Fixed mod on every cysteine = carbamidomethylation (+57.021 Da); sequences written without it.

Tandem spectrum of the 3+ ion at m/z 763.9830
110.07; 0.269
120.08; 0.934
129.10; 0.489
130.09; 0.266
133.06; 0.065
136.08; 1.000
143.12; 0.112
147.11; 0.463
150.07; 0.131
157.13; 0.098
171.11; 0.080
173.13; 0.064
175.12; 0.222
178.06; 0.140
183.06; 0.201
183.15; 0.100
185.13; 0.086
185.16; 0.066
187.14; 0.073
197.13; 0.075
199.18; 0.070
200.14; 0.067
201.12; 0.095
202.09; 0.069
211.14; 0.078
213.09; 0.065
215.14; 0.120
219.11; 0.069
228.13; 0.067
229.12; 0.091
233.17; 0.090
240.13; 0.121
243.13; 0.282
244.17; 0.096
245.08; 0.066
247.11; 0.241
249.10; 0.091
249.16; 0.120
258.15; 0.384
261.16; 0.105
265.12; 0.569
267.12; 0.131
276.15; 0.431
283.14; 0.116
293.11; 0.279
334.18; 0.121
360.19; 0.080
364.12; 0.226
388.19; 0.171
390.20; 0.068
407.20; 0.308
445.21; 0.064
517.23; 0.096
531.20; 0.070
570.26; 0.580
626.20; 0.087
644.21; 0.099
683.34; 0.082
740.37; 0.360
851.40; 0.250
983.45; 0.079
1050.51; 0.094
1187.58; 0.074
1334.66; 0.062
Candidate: EYLEFLDDEEDQGIYMEK and an aluminium ion in place of three protons (+23.958 Da), position not fixed by the fragments
Confidence: 40%
Next best: something else (confidence 60%)
Observed mass: 2288.927 Da
Peaks accounted for: imm Y 136.08, imm F 120.08, y4+ 570.26, a2+ 265.12, y1-H2O+ 129.10, y1+ 147.11, y2+ 276.15, y2-H2O+ 258.15, y6+ 740.37, y3+ 407.20, b2+ 293.11, y1-NH3+ 130.09, y7-NH3+ 851.40, b3-H2O+ 388.19, internal-GIY 334.18, internal-GI-CO 143.12, internal-FL 261.16, internal-LD-CO 201.12, internal-LD 229.12, internal-FL-CO 233.17, y5+ 683.34, internal-GI 171.11, y8+ 983.45, internal-DE 245.08

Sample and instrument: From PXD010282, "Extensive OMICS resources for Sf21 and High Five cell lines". Species listed for the study: Spodoptera frugiperda and Trichoplusia ni. The sample: strain: Sf21; material: cells; extract: tryptic peptides, high pH reversed-phase prefractionated; method: MaxQuant Andromeda peak list, HCD FTMS. Proteins were cut into peptides with trypsin. Multiply charged fragments may be listed at their singly charged m/z, since the data were charge-deconvoluted.